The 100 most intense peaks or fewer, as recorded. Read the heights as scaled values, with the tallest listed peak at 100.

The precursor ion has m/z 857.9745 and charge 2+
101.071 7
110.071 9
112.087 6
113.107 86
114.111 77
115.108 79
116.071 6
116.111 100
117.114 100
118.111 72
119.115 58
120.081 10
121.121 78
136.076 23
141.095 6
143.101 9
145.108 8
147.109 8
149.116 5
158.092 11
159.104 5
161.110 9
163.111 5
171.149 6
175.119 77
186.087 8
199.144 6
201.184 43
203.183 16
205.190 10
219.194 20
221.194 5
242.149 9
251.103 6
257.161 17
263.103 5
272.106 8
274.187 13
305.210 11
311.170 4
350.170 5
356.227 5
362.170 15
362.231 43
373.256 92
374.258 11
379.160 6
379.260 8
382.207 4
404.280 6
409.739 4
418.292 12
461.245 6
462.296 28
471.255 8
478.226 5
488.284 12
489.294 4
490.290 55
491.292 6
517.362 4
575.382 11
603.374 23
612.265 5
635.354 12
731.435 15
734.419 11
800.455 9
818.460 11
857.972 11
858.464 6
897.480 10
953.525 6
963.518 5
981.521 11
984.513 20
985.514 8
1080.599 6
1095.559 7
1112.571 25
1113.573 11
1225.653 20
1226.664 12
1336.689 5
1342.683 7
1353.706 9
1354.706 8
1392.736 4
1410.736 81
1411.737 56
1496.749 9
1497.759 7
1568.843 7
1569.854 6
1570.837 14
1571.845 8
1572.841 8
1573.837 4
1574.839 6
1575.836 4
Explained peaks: reporter 117.114, reporter 116.111, y3 373.256, reporter 113.107, reporter 115.108, reporter 121.121, reporter 114.111, y1 175.119, reporter 118.111, reporter 119.115, b2 490.290, b1 362.231, a2 462.296, y9 1112.571, imm(Y) 136.076, b3 603.374, y8 984.513, y10 1225.653, y2-NH3 257.161, b4 731.435, internal VFD 362.170, y2 274.187, y4 488.284, y5 635.354, y10 isotope 1226.664, cleaved tag 305.210, y6 734.419, b5 818.460, y9 isotope 1113.573, a3 575.382, y3 isotope 374.258, b6 981.521, y1-NH3 158.092, prec 2+ 857.972, y7 897.480, b5-H2O 800.455, y11 1353.706, internal QI 242.149, y11 isotope 1354.706, y8 isotope 985.514, y4-NH3 471.255, y9-NH3 1095.559, b9 1342.683, imm(Q) 101.071, b7 1080.599, internal SY 251.103, internal VV-CO 171.149, internal VV 199.144, internal QSY 379.160, b2 isotope 491.292, imm(R-NH3) 112.087, internal SYV 350.170, y3-NH3 356.227, internal QSYV 478.226, y11-NH3 1336.689, internal FD 263.103, b6-H2O 963.518
Candidate: (itraq8)-GQIQSYVFDVVR 99%
Modified residues: an iTRAQ 8-plex tag on the N-terminus
Molecular formula: C71[13C]7H123N20[15N]O22
Calculated monoisotopic mass: 1713.9357 Da
Precursor mass error: -0.7 ppm
Intensity explained: 75%
Bond coverage: 11 of 11
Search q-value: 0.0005
Protein's organism: Phaeodactylum tricornutum

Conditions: The sample was sourced from Phaeodactylum tricornutum. The sample: material: cells. Digestion protease: trypsin. MS/MS acquired on LTQ Orbitrap Velos.